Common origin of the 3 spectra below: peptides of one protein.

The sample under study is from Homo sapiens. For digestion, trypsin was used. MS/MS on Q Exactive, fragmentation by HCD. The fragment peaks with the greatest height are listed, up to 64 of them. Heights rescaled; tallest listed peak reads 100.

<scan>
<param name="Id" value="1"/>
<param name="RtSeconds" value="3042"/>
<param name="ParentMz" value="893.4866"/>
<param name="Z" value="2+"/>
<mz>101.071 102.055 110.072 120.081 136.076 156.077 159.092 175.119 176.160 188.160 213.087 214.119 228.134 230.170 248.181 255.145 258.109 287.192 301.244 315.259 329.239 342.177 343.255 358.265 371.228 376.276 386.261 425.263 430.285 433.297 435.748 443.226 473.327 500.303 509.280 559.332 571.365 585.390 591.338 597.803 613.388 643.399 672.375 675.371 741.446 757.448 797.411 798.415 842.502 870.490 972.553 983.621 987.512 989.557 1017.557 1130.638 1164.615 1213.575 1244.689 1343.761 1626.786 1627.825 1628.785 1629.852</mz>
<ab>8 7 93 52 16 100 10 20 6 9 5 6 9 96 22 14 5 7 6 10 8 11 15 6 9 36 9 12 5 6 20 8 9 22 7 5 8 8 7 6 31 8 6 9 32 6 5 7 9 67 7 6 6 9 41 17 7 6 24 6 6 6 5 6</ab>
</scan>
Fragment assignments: 101.071 is immonium Q; 102.055 is immonium E; 110.072 is immonium H; 120.081 is immonium F; 156.077 is y1; 214.119 is int VN; 228.134 is int NL; 230.170 is cleaved tag; 255.145 is y2; 258.109 is int QE; 287.192 is b1; 342.177 is y3; 358.265 is a2; 386.261 is b2; 443.226 is y4; 500.303 is b3; 585.390 is a4; 613.388 is b4; 741.446 is b5; 870.490 is b6; 989.557 is a7; 1017.557 is b7; 1130.638 is b8; 1244.689 is b9; 1343.761 is b10
Leading candidate: [TMT6plex]-GVNLQEFLNVTSVH
Estimated probability: 99%

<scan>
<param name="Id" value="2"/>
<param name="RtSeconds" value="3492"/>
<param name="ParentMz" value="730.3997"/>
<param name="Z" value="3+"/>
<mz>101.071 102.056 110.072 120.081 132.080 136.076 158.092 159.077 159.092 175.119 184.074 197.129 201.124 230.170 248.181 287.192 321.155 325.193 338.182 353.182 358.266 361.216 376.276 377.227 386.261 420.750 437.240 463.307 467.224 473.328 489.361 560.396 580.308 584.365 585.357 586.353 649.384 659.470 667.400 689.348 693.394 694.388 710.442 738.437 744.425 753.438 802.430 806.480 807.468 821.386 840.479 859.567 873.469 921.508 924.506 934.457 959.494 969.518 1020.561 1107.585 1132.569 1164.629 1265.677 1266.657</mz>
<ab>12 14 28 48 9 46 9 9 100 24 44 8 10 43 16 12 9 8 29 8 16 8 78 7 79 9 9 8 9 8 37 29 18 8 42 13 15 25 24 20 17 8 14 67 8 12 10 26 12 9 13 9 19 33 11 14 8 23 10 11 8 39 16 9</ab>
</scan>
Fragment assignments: 102.056 is immonium E; 136.076 is immonium Y; 158.092 is y1-NH3; 159.077 is int SA; 159.092 is immonium W; 175.119 is y1; 197.129 is int VP; 230.170 is cleaved tag; 287.192 is b1; 321.155 is y2-NH3; 338.182 is y2; 353.182 is int PPSA; 358.266 is a2; 386.261 is b2; 467.224 is y3; 580.308 is y4; 649.384 is b5-H2O; 667.400 is b5; 693.394 is y5; 710.442 is a6; 738.437 is b6; 806.480 is y6; 921.508 is y7; 924.506 is b7; 1164.629 is y10; 1265.677 is y11
Leading candidate: [TMT6plex]-GVPPSAWTGSVDILLEYR
Estimated probability: 99%

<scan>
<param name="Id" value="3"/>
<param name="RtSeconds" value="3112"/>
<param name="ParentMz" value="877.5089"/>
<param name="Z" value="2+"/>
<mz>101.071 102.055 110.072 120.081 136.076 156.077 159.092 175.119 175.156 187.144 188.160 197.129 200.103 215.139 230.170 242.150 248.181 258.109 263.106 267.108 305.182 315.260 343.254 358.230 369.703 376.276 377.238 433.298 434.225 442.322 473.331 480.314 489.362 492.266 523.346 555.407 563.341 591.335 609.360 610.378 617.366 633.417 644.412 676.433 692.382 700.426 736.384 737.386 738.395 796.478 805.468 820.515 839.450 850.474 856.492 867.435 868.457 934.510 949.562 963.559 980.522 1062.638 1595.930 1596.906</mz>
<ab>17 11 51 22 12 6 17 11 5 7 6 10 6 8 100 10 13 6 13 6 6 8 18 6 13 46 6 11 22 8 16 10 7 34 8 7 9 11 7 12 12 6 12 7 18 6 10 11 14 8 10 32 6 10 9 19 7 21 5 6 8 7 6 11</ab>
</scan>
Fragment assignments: 102.055 is immonium E; 120.081 is immonium F; 230.170 is cleaved tag; 376.276 is y1; 377.238 is b1; 492.266 is b2; 523.346 is y2; 563.341 is a3; 591.335 is b3; 610.378 is y3; 692.382 is b4; 805.468 is b5; 820.515 is y5; 934.510 is b6; 949.562 is y6; 1062.638 is y7
Leading candidate: [TMT6plex]-FDVTLEPLSFK[TMT6plex]
Estimated probability: 99%

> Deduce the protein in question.
Coagulation factor XIII A chain (F13A1, P00488).

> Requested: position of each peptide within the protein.
GVNLQEFLNVTSVH (39-52), GVPPSAWTGSVDILLEYR (287-304), FDVTLEPLSFK (574-584).

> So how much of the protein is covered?
In residues: 43 of 732, or 6%.